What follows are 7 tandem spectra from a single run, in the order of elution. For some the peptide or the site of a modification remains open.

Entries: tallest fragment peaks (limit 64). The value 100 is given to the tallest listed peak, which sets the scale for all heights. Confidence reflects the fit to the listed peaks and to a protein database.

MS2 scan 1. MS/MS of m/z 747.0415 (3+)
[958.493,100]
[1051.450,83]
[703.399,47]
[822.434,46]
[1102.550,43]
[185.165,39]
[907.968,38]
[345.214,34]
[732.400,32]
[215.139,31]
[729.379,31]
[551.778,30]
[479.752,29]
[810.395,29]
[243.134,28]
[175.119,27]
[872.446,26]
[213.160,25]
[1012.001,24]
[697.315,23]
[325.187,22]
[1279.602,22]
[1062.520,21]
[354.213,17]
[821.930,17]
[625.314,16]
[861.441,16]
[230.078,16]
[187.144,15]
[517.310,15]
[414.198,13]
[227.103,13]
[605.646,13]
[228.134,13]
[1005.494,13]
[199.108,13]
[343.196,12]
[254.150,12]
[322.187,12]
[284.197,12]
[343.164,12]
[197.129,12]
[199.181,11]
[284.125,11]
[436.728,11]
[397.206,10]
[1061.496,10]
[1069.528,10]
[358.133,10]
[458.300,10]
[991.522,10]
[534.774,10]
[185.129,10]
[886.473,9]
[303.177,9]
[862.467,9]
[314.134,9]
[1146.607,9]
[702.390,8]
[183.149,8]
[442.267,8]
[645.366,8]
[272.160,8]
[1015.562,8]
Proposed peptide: LANDPDAIINDQPESQTLQR isolated at M+1 (confidence 98%)
Bond coverage: 11 of 19
Precursor neutral mass: 2238.103 Da (M+1 peak)
Labelled peaks:
[958.493,100] y8
[1051.450,83] unassigned
[703.399,47] unassigned
[822.434,46] unassigned
[1102.550,43] unassigned
[185.165,39] unassigned
[907.968,38] unassigned
[345.214,34] unassigned
[732.400,32] y6
[215.139,31] unassigned
[729.379,31] unassigned
[551.778,30] unassigned
[479.752,29] y8(2+)
[810.395,29] b8
[243.134,28] unassigned
[175.119,27] y1
[872.446,26] unassigned
[213.160,25] unassigned
[1012.001,24] unassigned
[697.315,23] b7
[325.187,22] internal QTL-H2O
[1279.602,22] unassigned
[1062.520,21] unassigned
[354.213,17] unassigned
[821.930,17] unassigned
[625.314,16] unassigned
[861.441,16] y7
[230.078,16] unassigned
[187.144,15] unassigned
[517.310,15] y4
[414.198,13] b4
[227.103,13] unassigned
[605.646,13] unassigned
[228.134,13] unassigned
[1005.494,13] unassigned
[199.108,13] unassigned
[343.196,12] internal QTL
[254.150,12] unassigned
[322.187,12] unassigned
[284.197,12] unassigned
[343.164,12] unassigned
[197.129,12] unassigned
[199.181,11] unassigned
[284.125,11] internal PDA
[436.728,11] unassigned
[397.206,10] internal PDAI
[1061.496,10] unassigned
[1069.528,10] y9-NH3
[358.133,10] internal NDQ
[458.300,10] unassigned
[991.522,10] unassigned
[534.774,10] y9-H2O(2+)
[185.129,10] b2
[886.473,9] unassigned
[303.177,9] y2
[862.467,9] unassigned
[314.134,9] internal PES
[1146.607,9] unassigned
[702.390,8] unassigned
[183.149,8] unassigned
[442.267,8] unassigned
[645.366,8] y5
[272.160,8] unassigned
[1015.562,8] unassigned

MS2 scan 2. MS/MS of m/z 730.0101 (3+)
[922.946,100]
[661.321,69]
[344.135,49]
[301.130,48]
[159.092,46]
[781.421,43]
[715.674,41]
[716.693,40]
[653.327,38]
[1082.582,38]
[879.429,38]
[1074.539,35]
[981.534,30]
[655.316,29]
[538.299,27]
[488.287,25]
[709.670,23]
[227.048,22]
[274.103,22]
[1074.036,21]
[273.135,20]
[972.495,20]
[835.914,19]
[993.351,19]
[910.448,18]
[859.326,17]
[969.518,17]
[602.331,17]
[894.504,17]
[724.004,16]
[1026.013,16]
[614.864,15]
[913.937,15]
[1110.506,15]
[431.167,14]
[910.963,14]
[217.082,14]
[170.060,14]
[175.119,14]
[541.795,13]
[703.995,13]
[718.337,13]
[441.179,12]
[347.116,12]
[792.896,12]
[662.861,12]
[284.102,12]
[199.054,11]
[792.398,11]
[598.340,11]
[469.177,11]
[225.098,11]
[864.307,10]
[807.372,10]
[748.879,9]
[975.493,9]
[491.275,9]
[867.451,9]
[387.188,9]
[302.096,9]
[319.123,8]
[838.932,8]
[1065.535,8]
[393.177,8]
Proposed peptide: (+43.01)-YHSSSSGDELTSLKDYVTR (confidence 80%)
Precursor neutral mass: 2187.008 Da
Labelled peaks:
[922.946,100] y17(2+)
[661.321,69] y18(3+)
[344.135,49] b2
[301.130,48] unassigned
[159.092,46] unassigned
[781.421,43] y6
[715.674,41] unassigned
[716.693,40] unassigned
[653.327,38] y5
[1082.582,38] y9
[879.429,38] y16(2+)
[1074.539,35] unassigned
[981.534,30] y8
[655.316,29] unassigned
[538.299,27] y4
[488.287,25] unassigned
[709.670,23] unassigned
[227.048,22] unassigned
[274.103,22] unassigned
[1074.036,21] unassigned
[273.135,20] unassigned
[972.495,20] unassigned
[835.914,19] y15(2+)
[993.351,19] b9
[910.448,18] unassigned
[859.326,17] unassigned
[969.518,17] unassigned
[602.331,17] unassigned
[894.504,17] y7
[724.004,16] precursor-H2O(3+)
[1026.013,16] unassigned
[614.864,15] unassigned
[913.937,15] y17-H2O(2+)
[1110.506,15] unassigned
[431.167,14] b3
[910.963,14] unassigned
[217.082,14] unassigned
[170.060,14] unassigned
[175.119,14] y1
[541.795,13] y9(2+)
[703.995,13] unassigned
[718.337,13] unassigned
[441.179,12] unassigned
[347.116,12] unassigned
[792.896,12] y14(2+)+i
[662.861,12] y11(2+)
[284.102,12] unassigned
[199.054,11] unassigned
[792.398,11] y14(2+)
[598.340,11] y10(2+)
[469.177,11] unassigned
[225.098,11] internal HS
[864.307,10] b8
[807.372,10] unassigned
[748.879,9] y13(2+)
[975.493,9] unassigned
[491.275,9] y8(2+)
[867.451,9] unassigned
[387.188,9] unassigned
[302.096,9] internal GDE
[319.123,8] internal SSSG
[838.932,8] unassigned
[1065.535,8] unassigned
[393.177,8] unassigned

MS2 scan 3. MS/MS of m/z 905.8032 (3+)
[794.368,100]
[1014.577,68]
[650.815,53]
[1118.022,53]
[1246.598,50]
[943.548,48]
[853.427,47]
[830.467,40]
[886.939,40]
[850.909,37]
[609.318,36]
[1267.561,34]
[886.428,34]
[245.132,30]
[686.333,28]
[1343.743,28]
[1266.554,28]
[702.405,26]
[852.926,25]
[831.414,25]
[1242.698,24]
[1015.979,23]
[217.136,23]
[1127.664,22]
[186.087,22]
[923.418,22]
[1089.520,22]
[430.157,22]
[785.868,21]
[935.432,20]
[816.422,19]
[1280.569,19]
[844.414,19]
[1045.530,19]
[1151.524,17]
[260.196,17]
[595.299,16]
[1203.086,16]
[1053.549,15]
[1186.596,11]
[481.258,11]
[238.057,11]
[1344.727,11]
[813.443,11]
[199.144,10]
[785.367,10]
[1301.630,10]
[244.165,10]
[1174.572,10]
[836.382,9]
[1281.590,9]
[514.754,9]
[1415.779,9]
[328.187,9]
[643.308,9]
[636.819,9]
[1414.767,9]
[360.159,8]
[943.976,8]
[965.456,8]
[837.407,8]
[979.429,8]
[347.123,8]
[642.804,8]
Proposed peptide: IMVHQPHGGASGQATDIAIQAEEILK isolated at M+1 (confidence 99%)
Bond coverage: 13 of 25
Precursor neutral mass: 2714.388 Da (M+1 peak)
Labelled peaks:
[794.368,100] b16(2+)
[1014.577,68] y9
[650.815,53] b13(2+)
[1118.022,53] unassigned
[1246.598,50] unassigned
[943.548,48] y8
[853.427,47] unassigned
[830.467,40] y7
[886.939,40] unassigned
[850.909,37] b17(2+)
[609.318,36] b5
[1267.561,34] unassigned
[886.428,34] b18(2+)
[245.132,30] b2
[686.333,28] b14(2+)
[1343.743,28] y12
[1266.554,28] unassigned
[702.405,26] y6
[852.926,25] unassigned
[831.414,25] unassigned
[1242.698,24] y11
[1015.979,23] unassigned
[217.136,23] a2
[1127.664,22] y10
[186.087,22] internal GQ
[923.418,22] unassigned
[1089.520,22] unassigned
[430.157,22] unassigned
[785.868,21] b16-NH3(2+)
[935.432,20] unassigned
[816.422,19] unassigned
[1280.569,19] unassigned
[844.414,19] unassigned
[1045.530,19] unassigned
[1151.524,17] unassigned
[260.196,17] y2
[595.299,16] unassigned
[1203.086,16] unassigned
[1053.549,15] y21(2+)
[1186.596,11] unassigned
[481.258,11] b4
[238.057,11] unassigned
[1344.727,11] unassigned
[813.443,11] y7-NH3
[199.144,10] unassigned
[785.367,10] b16-H2O(2+)
[1301.630,10] unassigned
[244.165,10] unassigned
[1174.572,10] unassigned
[836.382,9] unassigned
[1281.590,9] unassigned
[514.754,9] b10(2+)
[1415.779,9] y13+i
[328.187,9] unassigned
[643.308,9] unassigned
[636.819,9] unassigned
[1414.767,9] y13
[360.159,8] unassigned
[943.976,8] unassigned
[965.456,8] unassigned
[837.407,8] unassigned
[979.429,8] unassigned
[347.123,8] unassigned
[642.804,8] unassigned

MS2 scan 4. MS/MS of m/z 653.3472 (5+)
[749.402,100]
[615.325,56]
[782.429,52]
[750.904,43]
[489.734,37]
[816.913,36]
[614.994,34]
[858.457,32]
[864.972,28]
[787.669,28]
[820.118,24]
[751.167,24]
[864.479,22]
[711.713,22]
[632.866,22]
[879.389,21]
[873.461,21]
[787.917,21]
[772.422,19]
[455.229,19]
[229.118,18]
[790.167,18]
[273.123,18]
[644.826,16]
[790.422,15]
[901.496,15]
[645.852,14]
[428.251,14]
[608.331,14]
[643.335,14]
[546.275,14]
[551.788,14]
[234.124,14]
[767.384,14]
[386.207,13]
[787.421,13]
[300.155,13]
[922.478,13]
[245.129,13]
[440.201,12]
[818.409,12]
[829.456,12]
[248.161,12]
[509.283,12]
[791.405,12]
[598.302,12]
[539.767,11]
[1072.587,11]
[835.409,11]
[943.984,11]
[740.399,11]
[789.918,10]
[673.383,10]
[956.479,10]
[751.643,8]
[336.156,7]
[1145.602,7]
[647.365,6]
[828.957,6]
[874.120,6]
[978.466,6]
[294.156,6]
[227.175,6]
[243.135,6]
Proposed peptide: unknown
Precursor neutral mass: 3261.700 Da

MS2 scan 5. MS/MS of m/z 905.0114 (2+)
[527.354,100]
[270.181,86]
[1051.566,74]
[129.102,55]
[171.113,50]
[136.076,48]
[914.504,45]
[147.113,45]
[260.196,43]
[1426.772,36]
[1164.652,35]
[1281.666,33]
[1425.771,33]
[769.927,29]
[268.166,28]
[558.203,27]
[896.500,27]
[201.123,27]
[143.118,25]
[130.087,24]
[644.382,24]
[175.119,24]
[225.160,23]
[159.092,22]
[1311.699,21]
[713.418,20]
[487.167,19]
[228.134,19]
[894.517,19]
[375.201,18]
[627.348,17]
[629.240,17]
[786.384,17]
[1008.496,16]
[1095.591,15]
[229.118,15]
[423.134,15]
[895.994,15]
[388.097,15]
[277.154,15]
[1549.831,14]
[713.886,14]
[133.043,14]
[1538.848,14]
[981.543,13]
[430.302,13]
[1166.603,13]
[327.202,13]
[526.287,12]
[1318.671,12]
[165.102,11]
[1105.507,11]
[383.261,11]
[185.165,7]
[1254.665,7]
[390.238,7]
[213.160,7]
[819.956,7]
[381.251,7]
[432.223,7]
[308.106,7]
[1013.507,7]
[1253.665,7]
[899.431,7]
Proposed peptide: GLVINFIHSNWPGLLK isolated at M+1 (confidence 99%)
Bond coverage: 12 of 15
Precursor neutral mass: 1808.008 Da (M+1 peak)
Labelled peaks:
[527.354,100] y5
[270.181,86] b3
[1051.566,74] y9
[129.102,55] y1-H2O
[171.113,50] b2
[136.076,48] unassigned
[914.504,45] y8
[147.113,45] y1
[260.196,43] y2
[1426.772,36] y12+i
[1164.652,35] y10
[1281.666,33] b11
[1425.771,33] y12
[769.927,29] y13(2+)
[268.166,28] internal PGL
[558.203,27] unassigned
[896.500,27] y8-H2O
[201.123,27] unassigned
[143.118,25] a2
[130.087,24] y1-NH3
[644.382,24] b6
[175.119,24] unassigned
[225.160,23] unassigned
[159.092,22] imm W
[1311.699,21] unassigned
[713.418,20] unassigned
[487.167,19] unassigned
[228.134,19] internal IN
[894.517,19] b8
[375.201,18] internal INF
[627.348,17] b6-NH3
[629.240,17] unassigned
[786.384,17] unassigned
[1008.496,16] unassigned
[1095.591,15] b10
[229.118,15] unassigned
[423.134,15] unassigned
[895.994,15] precursor-NH3(2+)
[388.097,15] unassigned
[277.154,15] unassigned
[1549.831,14] unassigned
[713.886,14] unassigned
[133.043,14] unassigned
[1538.848,14] y13
[981.543,13] b9
[430.302,13] y4
[1166.603,13] unassigned
[327.202,13] internal VIN
[526.287,12] y9(2+)
[1318.671,12] unassigned
[165.102,11] unassigned
[1105.507,11] unassigned
[383.261,11] b4
[185.165,7] internal LV-CO
[1254.665,7] unassigned
[390.238,7] unassigned
[213.160,7] internal LV
[819.956,7] unassigned
[381.251,7] internal PGLL
[432.223,7] unassigned
[308.106,7] unassigned
[1013.507,7] unassigned
[1253.665,7] unassigned
[899.431,7] unassigned

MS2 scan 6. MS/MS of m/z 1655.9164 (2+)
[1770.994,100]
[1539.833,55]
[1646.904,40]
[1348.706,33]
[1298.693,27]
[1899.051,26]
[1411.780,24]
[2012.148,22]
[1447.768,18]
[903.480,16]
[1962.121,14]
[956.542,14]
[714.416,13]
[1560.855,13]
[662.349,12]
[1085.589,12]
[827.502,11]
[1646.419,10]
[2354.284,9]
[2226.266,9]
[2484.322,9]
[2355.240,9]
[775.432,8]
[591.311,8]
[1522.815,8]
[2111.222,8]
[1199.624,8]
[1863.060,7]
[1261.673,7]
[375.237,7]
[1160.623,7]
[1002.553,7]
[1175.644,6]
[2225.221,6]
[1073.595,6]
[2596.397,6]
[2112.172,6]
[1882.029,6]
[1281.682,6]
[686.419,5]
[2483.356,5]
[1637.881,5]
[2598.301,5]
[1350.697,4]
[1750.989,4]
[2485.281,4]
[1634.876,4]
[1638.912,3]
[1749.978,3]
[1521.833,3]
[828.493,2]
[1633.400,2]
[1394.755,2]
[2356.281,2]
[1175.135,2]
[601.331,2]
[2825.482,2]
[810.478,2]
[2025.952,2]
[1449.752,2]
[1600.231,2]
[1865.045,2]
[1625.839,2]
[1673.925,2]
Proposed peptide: KGTVTNILEENVLQPLLVSTSAVQLASETVR isolated at M+1 (confidence 99%)
Bond coverage: 22 of 30
Precursor neutral mass: 3309.818 Da (M+1 peak)
Labelled peaks:
[1770.994,100] y17
[1539.833,55] b14
[1646.904,40] precursor-NH3(2+)
[1348.706,33] y13
[1298.693,27] b12
[1899.051,26] y18
[1411.780,24] b13
[2012.148,22] y19
[1447.768,18] y14
[903.480,16] y8
[1962.121,14] b18
[956.542,14] b9
[714.416,13] b7
[1560.855,13] y15
[662.349,12] y6
[1085.589,12] b10
[827.502,11] b8
[1646.419,10] precursor-H2O(2+)
[2354.284,9] y22
[2226.266,9] unassigned
[2484.322,9] unassigned
[2355.240,9] unassigned
[775.432,8] y7
[591.311,8] y5
[1522.815,8] b14-NH3
[2111.222,8] y20
[1199.624,8] b11
[1863.060,7] b17
[1261.673,7] y12
[375.237,7] y3
[1160.623,7] y11
[1002.553,7] y9
[1175.644,6] unassigned
[2225.221,6] y21
[1073.595,6] y10
[2596.397,6] y24
[2112.172,6] unassigned
[1882.029,6] y18-NH3
[1281.682,6] b12-NH3
[686.419,5] a7
[2483.356,5] y23
[1637.881,5] unassigned
[2598.301,5] unassigned
[1350.697,4] unassigned
[1750.989,4] b16+i
[2485.281,4] unassigned
[1634.876,4] unassigned
[1638.912,3] unassigned
[1749.978,3] b16
[1521.833,3] b14-H2O
[828.493,2] unassigned
[1633.400,2] unassigned
[1394.755,2] b13-NH3
[2356.281,2] unassigned
[1175.135,2] unassigned
[601.331,2] b6
[2825.482,2] unassigned
[810.478,2] b8-NH3
[2025.952,2] unassigned
[1449.752,2] unassigned
[1600.231,2] unassigned
[1865.045,2] unassigned
[1625.839,2] unassigned
[1673.925,2] y16

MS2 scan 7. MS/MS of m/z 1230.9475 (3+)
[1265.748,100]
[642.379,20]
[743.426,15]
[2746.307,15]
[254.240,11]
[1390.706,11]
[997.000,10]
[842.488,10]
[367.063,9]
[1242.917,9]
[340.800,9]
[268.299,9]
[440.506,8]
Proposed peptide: MYFADEN(+0.98)GHNGALGLFGSAMLAGVPAAALVTPADVIK isolated at M+1 (confidence 30%); else MYFADENGHN(+0.98)GALGLFGSAMLAGVPAAALVTPADVIK isolated at M+1 (confidence 30%)
Precursor neutral mass: 3689.821 Da (M+1 peak)
Labelled peaks, taking the likeliest candidate:
[1265.748,100] y13
[642.379,20] y6
[743.426,15] y7
[2746.307,15] unassigned
[254.240,11] unassigned
[1390.706,11] unassigned
[997.000,10] unassigned
[842.488,10] y8
[367.063,9] unassigned
[1242.917,9] unassigned
[340.800,9] unassigned
[268.299,9] unassigned
[440.506,8] unassigned

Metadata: Origin (species): Nematostella vectensis. Digestion protease: trypsin. Spectra were recorded on Q Exactive using HCD fragmentation.